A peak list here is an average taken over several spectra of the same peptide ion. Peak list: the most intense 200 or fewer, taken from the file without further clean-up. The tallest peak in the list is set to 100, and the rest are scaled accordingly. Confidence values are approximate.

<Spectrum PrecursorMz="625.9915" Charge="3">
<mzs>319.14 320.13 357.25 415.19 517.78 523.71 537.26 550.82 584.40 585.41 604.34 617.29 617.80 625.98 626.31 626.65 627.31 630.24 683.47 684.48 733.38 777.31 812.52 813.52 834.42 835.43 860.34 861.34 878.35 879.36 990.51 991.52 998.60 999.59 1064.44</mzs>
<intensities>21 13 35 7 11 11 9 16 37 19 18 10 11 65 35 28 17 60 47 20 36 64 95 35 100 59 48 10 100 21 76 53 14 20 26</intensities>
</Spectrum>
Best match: GRDDADFTWEVVKPLK (prob. 90%)
Modifications: none
Molecular formula: C85H130N22O26
Intensity explained: 62%
Bond coverage: 7 of 15
Annotation: 878.35 b8+; 812.52 y7+; 625.98 precursor+++; 777.31 b7+; 630.24 b6+; 860.34 b8-H2O+; 683.47 y6+; 584.40 y5+; 813.52 y7+ isotope; 626.31 precursor+++ isotope; 357.25 y3+; 626.65 precursor+++ 2nd isotope; 1064.44 b9+; 879.36 b8+ isotope; 684.48 y6+ isotope; 585.41 y5+ isotope; 998.60 y8+; 523.71 b9-H2O++; 861.34 b8-H2O+ isotope; 415.19 WEV internal

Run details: The sample was obtained from Zea mays. MS2 fragmentation method: CID.